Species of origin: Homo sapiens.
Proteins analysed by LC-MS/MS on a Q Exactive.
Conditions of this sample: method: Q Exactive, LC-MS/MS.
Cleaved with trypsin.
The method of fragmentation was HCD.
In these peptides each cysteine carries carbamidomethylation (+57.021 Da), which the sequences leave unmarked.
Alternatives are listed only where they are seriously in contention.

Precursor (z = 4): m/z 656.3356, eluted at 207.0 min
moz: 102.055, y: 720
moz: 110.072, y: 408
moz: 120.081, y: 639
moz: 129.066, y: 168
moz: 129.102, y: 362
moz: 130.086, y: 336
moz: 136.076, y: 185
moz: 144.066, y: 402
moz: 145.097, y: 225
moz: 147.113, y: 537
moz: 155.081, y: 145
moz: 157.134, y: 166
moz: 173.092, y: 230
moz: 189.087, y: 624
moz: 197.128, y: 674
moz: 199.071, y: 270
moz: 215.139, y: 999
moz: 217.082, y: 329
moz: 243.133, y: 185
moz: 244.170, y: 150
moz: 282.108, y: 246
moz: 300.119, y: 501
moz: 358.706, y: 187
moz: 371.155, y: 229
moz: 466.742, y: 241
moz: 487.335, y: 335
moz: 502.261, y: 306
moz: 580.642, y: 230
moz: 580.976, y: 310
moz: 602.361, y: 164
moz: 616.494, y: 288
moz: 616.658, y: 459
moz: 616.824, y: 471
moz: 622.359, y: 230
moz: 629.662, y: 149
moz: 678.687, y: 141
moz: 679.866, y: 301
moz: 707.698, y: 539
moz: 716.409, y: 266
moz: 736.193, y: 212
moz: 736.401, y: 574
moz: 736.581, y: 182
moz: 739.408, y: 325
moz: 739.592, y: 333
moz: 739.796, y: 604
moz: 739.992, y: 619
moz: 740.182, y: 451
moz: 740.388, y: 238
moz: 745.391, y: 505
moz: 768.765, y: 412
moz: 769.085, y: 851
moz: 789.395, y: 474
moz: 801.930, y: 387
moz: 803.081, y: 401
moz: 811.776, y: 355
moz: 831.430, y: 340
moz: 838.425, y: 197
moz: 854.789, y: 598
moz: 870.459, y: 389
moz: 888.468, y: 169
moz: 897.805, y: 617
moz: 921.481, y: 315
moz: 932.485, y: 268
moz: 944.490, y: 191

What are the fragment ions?
Imm-E = 102.055 | Imm-H = 110.072 | Imm-F = 120.081 | y1-H2O = 129.102 | y1-NH3 = 130.086 | y1 = 147.113 | a2 = 189.087 | b2-H2O = 199.071 | b2 = 217.082 | b3-H2O = 300.119 | b4-H2O = 371.155 | y16(3+) = 580.642 | y16(3+) M+1 = 580.976 | y12(2+) = 622.359 | y17(3+) = 629.662 | y18(3+) = 678.687 | y13(2+) = 679.866 | y19(3+) = 707.698 | y20(3+) = 745.391 | y15(2+) = 801.930 | y16(2+) = 870.459

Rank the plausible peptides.
DTTALSFFHMLN[Deamidated]GAALRGEIETVK 0.99

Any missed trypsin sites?
1 left uncut: after R17.

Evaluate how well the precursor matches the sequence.
The deviation from the calculated m/z of 656.3363 is -1.0 ppm.